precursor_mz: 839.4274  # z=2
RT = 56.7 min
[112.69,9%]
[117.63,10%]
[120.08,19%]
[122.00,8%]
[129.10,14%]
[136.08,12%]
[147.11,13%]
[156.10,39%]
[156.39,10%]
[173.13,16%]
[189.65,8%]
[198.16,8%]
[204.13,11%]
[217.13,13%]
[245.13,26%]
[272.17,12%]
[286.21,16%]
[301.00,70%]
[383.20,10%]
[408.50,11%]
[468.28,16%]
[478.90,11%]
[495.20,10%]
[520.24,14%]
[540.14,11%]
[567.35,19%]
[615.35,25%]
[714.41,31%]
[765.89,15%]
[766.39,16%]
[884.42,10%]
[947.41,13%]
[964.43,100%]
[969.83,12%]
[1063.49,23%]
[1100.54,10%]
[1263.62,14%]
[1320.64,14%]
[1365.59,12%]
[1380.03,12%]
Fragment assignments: 120.08 is imm F, 129.10 is y1-H2O, 147.11 is y1, 204.13 is y2, 217.13 is a2, 245.13 is b2, 468.28 is internal-PLGK(lac), 520.24 is y5, 567.35 is internal-PLGK(lac)V, 615.35 is b5, 714.41 is b6, 765.89 is y14 2+, 766.39 is y14 2+ isotope, 947.41 is y9-NH3, 964.43 is y9, 1263.62 is y11, 1320.64 is y12
Candidates, best first:
#1 FPLGK(lac)VPAFESNDGK - 0.90
Mods: lactylation on K5
Precursor error: -0.4 ppm
Explained intensity: 52%
Bonds covered: 9 of 14
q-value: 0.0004
Precursor neutral mass: 1676.840 Da

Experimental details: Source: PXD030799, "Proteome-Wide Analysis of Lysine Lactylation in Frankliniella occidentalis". Material from Frankliniella sp. BIOUG14947-G11 was analysed. Survey of lysine lactylation across the proteome of the western flower thrips, a vector of plant viruses. Whole thrips proteins were digested and lactylated peptides were enriched with an anti-lactyllysine antibody; there are no experimental groups. Recorded for this sample: material: whole insect; extract: anti-lactyllysine immunoaffinity enrichment. enzyme=trypsin. Instrument and fragmentation method: Q Exactive HF, HCD.